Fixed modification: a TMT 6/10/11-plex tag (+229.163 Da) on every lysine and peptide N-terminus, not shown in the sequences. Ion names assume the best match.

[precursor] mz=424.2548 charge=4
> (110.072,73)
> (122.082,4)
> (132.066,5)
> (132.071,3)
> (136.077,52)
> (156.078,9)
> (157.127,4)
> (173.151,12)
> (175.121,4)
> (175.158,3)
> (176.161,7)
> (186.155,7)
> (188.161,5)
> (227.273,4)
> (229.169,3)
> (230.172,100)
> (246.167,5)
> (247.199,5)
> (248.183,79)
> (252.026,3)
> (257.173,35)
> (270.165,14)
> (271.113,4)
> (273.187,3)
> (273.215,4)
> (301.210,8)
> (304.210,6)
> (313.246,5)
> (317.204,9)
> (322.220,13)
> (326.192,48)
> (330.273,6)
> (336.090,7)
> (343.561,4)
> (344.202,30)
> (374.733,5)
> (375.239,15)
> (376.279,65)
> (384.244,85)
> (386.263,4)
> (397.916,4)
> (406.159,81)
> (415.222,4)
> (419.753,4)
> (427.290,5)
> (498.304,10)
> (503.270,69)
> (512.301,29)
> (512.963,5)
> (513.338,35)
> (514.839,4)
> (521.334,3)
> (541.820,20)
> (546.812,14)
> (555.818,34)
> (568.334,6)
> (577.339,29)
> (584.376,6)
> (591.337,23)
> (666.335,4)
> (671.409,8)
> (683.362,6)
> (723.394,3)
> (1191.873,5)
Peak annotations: whole tag 230.172, imm. H 110.072, b3 503.270, y1 376.279, imm. Y 136.077, y2 513.338, y2^2 257.173, b6^2 555.818, b5^2 512.301, b7^2 591.337, b6-H2O^2 546.812, b1 301.210, y4 671.409, y3 584.376, b4 666.335, y5^3 343.561, a1 273.215, y6^3 397.916, precursor-H2O^4 419.753, y5^2 514.839, YK internal 521.334, SDYK internal 723.394
Ranking:
- ASDYKSAHK - 0.99
Modifications: only the fixed ones
Monoisotopic mass: 1692.9768 Da
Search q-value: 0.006
From protein: Myelin basic protein (MBP, P02686)
Protein positions: 265-273
Observed mass: 1692.990 Da

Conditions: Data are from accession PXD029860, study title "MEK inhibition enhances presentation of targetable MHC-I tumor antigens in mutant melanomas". The sample originates from Homo sapiens. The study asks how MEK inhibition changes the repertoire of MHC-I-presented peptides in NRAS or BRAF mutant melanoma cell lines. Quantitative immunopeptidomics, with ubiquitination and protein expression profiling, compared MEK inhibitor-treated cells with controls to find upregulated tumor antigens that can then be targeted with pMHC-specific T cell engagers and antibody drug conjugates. The sample: strain: SK-MEL-28; material: melanoma cells. Digested with trypsin. Run on Orbitrap Exploris 480, fragmented with HCD.